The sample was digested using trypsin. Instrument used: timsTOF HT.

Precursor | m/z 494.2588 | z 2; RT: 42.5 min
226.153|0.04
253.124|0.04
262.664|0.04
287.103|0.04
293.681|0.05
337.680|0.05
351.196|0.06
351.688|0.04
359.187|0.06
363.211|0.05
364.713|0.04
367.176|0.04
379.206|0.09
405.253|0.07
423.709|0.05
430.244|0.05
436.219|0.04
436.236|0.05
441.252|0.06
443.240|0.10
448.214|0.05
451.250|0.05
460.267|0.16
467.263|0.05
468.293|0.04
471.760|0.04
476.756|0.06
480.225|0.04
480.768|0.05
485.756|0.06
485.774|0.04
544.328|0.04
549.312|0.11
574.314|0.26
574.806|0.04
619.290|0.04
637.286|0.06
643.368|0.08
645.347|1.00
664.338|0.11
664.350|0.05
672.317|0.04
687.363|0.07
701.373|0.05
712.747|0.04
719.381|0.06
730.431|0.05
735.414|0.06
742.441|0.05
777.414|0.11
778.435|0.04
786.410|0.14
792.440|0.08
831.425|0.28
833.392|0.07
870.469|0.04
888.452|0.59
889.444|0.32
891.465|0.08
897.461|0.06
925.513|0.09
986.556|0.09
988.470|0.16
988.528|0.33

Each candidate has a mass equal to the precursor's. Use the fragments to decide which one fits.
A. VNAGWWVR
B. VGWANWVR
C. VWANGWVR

B, that is, VGWANWVR.

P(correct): 90%
Interpreted peaks: 645.347 is y5; 888.452 is y7; 831.425 is y6; 574.314 is y4; 460.267 is y3; 443.240 is y3-NH3; 485.756 is parent-NH3^2+; 436.219 is y7-NH3^2+